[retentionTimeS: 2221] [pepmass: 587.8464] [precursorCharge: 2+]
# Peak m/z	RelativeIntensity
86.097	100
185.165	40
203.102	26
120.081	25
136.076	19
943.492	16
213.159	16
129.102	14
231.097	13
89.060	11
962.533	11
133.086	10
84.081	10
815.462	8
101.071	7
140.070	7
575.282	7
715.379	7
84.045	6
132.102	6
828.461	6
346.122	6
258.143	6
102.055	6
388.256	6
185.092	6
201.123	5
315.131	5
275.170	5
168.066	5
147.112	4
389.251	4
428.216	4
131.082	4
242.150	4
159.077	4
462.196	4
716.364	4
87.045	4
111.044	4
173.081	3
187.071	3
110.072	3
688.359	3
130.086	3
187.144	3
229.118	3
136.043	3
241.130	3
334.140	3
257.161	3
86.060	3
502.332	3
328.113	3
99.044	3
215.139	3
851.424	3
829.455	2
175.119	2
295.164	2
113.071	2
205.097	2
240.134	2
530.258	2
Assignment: IVFGEQLIQK, 0.99
PTMs: none; Theoretical neutral mass: 1173.6758 Da; Precursor mass error: +2.1 ppm; Intensity explained: 58%; Bond coverage: 5 of 9; Precursor neutral mass: 1173.678 Da
Peak labels: [(84.045, "immonium E-18"), (84.081, "immonium K-17"), (86.097, "immonium L/I"), (101.071, "immonium Q"), (102.055, "immonium E"), (120.081, "immonium F"), (129.102, "y1-18"), (130.086, "y1-17"), (147.112, "y1"), (159.077, "GE-28 internal"), (185.165, "a2"), (187.071, "GE internal"), (205.097, "FG internal"), (213.159, "b2"), (242.150, "QL internal"), (257.161, "y2-18"), (258.143, "y2-17"), (275.170, "y2"), (315.131, "GEQ internal"), (334.140, "FGE internal"), (388.256, "y3"), (428.216, "GEQL internal"), (462.196, "FGEQ internal"), (815.462, "y7"), (962.533, "y8")]

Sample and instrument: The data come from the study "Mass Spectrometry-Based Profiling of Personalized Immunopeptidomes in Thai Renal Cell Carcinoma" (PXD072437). Sample species: Homo sapiens. Sample details: material: kidney tumour tissue; clinical group: renal cell carcinoma; extract: HLA class I immunopeptides (W6/32 immunoprecipitation); fraction: 4. The peptides were analyzed without enzymatic digestion. Note that the instrument was Q Exactive HF.